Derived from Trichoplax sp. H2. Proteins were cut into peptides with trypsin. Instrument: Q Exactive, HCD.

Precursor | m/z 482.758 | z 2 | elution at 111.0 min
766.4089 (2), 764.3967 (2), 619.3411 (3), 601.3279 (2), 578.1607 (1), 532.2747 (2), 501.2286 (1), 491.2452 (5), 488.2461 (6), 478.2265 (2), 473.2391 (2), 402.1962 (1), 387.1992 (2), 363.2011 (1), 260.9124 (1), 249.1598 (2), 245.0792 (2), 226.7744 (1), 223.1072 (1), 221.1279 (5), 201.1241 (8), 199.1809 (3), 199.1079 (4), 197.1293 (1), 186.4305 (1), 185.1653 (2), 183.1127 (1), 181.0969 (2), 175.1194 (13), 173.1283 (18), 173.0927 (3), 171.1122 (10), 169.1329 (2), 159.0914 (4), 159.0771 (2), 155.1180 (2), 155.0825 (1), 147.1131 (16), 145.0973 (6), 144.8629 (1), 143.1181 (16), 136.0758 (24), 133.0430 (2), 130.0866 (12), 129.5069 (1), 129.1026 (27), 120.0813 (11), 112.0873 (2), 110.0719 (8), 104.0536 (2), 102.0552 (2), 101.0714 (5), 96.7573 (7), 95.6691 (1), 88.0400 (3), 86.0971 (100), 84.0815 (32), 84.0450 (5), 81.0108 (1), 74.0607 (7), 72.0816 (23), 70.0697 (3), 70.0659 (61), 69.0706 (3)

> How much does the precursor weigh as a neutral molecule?
The expression (m/z − 1.00728) × 2 evaluates to 963.501 Da.

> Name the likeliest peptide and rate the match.
ISYLTPDR - 98%

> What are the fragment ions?
86.0971	L/I immonium
70.0659	P immonium
136.0758	Y immonium
173.1283	a2
175.1194	y1
171.1122	internal-TP-CO
201.1241	b2
74.0607	T immonium
488.2461	y4
199.1079	internal-TP
88.0400	D immonium
112.0873	R-NH3 immonium
601.3279	y5
181.0969	internal-TP-H2O
387.1992	y3
764.3967	y6
183.1127	b2-H2O

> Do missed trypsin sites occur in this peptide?
None were missed.

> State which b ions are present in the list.
b2.

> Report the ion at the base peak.
m/z 86.0971 is labelled L/I immonium, which refers to the immonium ion of leucine or isoleucine.

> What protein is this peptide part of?
PID domain-containing protein (TRIADDRAFT_58883, B3S3X8, Trichoplax adhaerens), residues 110 to 117.